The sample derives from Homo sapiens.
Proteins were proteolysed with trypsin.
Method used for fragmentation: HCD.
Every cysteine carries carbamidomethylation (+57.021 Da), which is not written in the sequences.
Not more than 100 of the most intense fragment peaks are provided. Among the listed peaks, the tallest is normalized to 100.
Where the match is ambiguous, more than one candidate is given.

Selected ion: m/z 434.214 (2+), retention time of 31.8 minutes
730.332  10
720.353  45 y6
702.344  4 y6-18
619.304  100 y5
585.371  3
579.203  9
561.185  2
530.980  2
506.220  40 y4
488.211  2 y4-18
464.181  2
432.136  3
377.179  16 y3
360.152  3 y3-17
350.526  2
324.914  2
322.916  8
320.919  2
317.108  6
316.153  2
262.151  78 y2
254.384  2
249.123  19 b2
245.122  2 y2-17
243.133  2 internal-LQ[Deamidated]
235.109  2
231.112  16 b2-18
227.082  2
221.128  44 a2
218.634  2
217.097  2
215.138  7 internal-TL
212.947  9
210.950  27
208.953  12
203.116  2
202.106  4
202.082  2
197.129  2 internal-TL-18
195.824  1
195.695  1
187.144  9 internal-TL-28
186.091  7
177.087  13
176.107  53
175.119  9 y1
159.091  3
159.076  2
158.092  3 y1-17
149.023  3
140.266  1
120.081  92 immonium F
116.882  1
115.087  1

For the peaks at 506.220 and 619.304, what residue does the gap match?
The distance between the peaks is 113.084, which fits the residue mass of leucine or isoleucine (L/I), 113.084.

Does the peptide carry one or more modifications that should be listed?
Yes; deamidation on Q4.

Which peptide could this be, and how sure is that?
FTLQ[Deamidated]DSR, 99%